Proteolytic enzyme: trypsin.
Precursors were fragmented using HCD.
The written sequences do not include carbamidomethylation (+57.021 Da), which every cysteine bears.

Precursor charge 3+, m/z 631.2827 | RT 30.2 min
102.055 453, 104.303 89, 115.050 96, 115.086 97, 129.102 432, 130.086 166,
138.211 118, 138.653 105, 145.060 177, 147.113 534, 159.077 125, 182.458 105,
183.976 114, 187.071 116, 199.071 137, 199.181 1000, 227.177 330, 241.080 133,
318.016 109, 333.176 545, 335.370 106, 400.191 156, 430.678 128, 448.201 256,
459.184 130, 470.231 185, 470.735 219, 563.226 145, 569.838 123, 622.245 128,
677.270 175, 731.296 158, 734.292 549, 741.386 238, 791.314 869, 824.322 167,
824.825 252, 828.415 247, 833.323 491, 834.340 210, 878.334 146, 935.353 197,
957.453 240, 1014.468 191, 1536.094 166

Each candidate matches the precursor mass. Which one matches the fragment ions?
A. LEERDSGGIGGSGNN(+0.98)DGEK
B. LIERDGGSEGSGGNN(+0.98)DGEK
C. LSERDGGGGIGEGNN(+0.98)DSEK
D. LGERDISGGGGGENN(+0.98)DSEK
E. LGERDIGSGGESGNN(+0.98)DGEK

Answer: B
Matched b and y ions stand at 10 for A, 15 for B, 1 for C, 2 for D and 8 for E.

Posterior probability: 0.95
Lower-ranked matches: LIERDGGSEGSGGN(+0.98)NDGEK (0.05)
What each peak is for the leading candidate: 147.113 y1, 333.176 y3, 448.201 y4, 563.226 y5, 677.270 y6, 734.292 y7, 791.314 y8, 878.334 y9, 935.353 y10, 833.323 y17++, 227.177 b2, 741.386 b7, 828.415 b8, 957.453 b9, 1014.468 b10, 129.102 y1-H2O, 130.086 y1-NH3, 430.678 y9-H2O++, 459.184 y10-H2O++, 824.322 y17-H2O++, 824.825 y17-NH3++, 470.231 b9-H2O++, 199.181 a2, 115.050 internal-GG, 145.060 internal-GS, 159.077 internal-EG-CO, 187.071 internal-EG, 102.055 E immonium, 470.735 b9-H2O++ isotope